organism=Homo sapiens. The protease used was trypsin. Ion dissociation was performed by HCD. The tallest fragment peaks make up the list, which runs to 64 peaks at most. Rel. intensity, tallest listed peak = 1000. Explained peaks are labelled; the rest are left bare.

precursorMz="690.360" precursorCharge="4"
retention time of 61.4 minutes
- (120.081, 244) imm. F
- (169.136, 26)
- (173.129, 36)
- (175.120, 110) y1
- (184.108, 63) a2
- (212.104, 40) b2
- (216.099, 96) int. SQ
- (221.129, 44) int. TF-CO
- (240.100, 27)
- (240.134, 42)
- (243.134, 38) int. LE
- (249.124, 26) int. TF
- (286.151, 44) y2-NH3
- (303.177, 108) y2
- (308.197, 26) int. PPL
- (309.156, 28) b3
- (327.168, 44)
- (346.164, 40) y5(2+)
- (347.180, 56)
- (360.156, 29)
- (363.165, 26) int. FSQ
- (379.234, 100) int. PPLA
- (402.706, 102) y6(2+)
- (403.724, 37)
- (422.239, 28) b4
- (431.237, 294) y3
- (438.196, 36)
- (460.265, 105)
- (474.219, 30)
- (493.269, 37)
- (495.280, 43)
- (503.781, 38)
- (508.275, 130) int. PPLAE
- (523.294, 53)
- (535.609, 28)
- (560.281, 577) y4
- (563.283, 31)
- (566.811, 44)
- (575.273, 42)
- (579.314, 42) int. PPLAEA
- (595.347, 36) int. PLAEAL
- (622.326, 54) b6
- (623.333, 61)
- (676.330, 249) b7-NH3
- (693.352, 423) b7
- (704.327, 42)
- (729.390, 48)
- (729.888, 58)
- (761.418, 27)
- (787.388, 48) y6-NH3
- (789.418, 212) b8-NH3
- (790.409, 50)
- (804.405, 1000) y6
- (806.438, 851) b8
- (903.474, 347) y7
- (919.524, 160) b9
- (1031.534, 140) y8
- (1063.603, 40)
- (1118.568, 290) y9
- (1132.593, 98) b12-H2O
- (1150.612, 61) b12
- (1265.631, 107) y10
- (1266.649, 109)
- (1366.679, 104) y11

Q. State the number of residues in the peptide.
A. Peptide length = 25 residues.

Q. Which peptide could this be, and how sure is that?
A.
* NPPLAEALLSGSLETFSQVLMEQQR - 0.99

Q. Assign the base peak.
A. m/z 804.405 is due to y6, that is, the last 6 residues (LMEQQR), charge 1+.